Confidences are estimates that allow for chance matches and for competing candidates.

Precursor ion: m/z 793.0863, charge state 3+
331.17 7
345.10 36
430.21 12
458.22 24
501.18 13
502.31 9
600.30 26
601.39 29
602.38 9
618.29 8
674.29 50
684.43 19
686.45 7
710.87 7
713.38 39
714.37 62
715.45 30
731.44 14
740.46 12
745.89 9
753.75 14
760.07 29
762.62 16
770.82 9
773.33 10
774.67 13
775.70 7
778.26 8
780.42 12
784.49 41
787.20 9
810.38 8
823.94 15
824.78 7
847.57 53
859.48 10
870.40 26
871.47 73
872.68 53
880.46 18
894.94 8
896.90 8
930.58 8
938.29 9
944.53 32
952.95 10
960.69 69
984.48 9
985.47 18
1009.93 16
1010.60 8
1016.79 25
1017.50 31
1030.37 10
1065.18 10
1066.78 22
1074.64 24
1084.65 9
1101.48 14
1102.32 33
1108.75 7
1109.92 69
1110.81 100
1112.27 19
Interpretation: (tmt)-DLPEGC(cam)EMK(tmt)QLQMLAR
Posterior probability: 99%
Intensity explained: 45%
Bonds covered: 11 of 15
Source protein: Constitutive acid phosphatase (PHO3, P24031)
Location: 59-74
Species: Saccharomyces cerevisiae
Precursor neutral mass: 2376.237 Da
Interpreted peaks:
b11-H2O++ 871.47
y14++ 960.69
y12++ 847.57
y9++ 674.29
y6-H2O 713.38
b1 345.10
b15++ 1102.32
b12++ 944.53
y15++ 1017.50
b9++ 760.07
y5-H2O or y8-NH3++ 600.30
b2 458.22
b14++ 1066.78
b4 684.43
b11++ 880.46
b13++ 1009.93
b10++ 823.94
y6 731.44
a2 or y7++ 430.21
y7 859.48
b7 1030.37
p-H2O+++ 787.20
y5 618.29

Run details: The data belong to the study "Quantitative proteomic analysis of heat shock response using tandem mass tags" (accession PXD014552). The sample under study is from Saccharomyces cerevisiae. The sample: run type: fraction series; method: TMT 2-plex, multinotch SPS-MS3, Orbitrap Fusion; fraction: super-fraction 4. Expect fragment mass errors of up to 0.5 m/z.